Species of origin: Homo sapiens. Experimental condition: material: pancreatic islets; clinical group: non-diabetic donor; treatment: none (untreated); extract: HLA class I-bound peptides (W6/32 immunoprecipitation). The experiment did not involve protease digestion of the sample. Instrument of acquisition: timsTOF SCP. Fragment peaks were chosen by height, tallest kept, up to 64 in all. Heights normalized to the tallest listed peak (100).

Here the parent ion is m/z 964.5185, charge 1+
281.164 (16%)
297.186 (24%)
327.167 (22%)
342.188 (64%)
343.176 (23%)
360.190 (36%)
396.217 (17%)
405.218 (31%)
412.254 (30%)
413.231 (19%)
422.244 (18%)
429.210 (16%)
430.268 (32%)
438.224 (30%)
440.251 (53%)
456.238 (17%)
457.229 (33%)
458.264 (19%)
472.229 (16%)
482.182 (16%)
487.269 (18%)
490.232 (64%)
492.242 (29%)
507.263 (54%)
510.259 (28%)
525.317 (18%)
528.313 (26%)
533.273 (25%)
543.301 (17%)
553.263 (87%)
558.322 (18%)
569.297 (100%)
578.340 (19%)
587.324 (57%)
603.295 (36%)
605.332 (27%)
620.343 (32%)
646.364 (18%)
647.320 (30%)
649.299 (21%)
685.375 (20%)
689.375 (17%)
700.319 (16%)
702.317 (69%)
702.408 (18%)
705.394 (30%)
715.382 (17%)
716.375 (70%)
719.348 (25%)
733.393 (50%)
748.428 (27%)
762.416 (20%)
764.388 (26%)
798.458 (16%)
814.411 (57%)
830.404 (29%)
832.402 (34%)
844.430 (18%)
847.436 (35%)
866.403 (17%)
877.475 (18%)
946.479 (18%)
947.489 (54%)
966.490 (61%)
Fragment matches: 490.232 y(4)-NH3, 587.324 b(6)-H2O, 947.489 parent-NH3, 507.263 y(4), 440.251 b(5)-H2O, 733.393 b(7), 360.190 y(3), 847.436 b(8), 430.268 a(5), 620.343 y(5), 405.218 internal GSLF, 705.394 a(7), 830.404 b(8)-NH3, 605.332 b(6), 327.167 b(4)-H2O, 458.264 b(5), 877.475 y(8), 715.382 b(7)-H2O
Proposed peptide: SLGSLFQNV [99%]
Modifications: none
Molecular formula: C43H69N11O14
Precursor mass error: +9.0 ppm
Share of listed intensity explained: 33%
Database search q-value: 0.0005
Protein's organism: Homo sapiens